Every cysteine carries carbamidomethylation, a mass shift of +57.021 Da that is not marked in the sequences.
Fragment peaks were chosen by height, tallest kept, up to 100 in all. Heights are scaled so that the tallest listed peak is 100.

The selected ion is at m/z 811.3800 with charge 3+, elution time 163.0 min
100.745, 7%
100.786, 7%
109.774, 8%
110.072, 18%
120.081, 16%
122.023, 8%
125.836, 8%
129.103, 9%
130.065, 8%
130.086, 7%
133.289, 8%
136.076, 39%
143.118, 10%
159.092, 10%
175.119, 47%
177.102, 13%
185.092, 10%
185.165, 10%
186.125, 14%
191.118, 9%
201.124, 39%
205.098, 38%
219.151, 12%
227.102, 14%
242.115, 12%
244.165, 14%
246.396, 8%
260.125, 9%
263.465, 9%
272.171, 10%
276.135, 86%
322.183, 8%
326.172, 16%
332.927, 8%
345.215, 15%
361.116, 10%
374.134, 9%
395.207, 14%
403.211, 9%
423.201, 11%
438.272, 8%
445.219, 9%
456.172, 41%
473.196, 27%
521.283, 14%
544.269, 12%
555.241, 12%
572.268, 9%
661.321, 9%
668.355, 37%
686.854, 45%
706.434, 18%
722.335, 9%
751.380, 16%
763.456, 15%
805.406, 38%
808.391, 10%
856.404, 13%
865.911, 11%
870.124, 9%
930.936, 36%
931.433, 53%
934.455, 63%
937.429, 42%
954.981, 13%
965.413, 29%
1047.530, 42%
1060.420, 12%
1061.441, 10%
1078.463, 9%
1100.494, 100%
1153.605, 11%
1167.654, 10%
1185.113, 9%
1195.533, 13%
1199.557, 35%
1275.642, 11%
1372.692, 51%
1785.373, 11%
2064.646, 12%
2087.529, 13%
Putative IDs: {"VN[Deamidated]GSNVMNDGAPEVLEHFQAFR": "near certain"}
Modifications: deamidation on N2
Formula: C105H158N30O35S
Monoisotopic mass: 2431.1227 Da
Protein: Phosphatidylinositol 3,4,5-trisphosphate-dependent Rac exchanger 1 protein (PREX1, Q8TCU6)
Protein positions: 754-775
Peak assignments: Imm-H = 110.072, Imm-F = 120.081, y1 = 175.119, PE internal = 227.102, FQ internal = 276.135, y2 = 322.183, y5-NH3++ = 326.172, MND internal = 361.116, y6++ = 403.211, b5-NH3 = 456.172, b5 = 473.196, y4 = 521.283, a6 = 544.269, b6-NH3 = 555.241, b6 = 572.268, y5 = 668.355, y11++ = 686.854, y6 = 805.406, y14++ = 808.391, y15-H2O++ = 856.404, y16++ = 930.936, y16++ iso1 = 931.433, y7 = 934.455, y8 = 1047.530, b11 = 1060.420, y20-H2O++ = 1100.494, y10 = 1275.642, y11 = 1372.692

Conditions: The sample analysed here came from Homo sapiens. Sample details: strain: MCF7; material: cell line. Cleavage enzyme: trypsin. Fragmentation | HCD.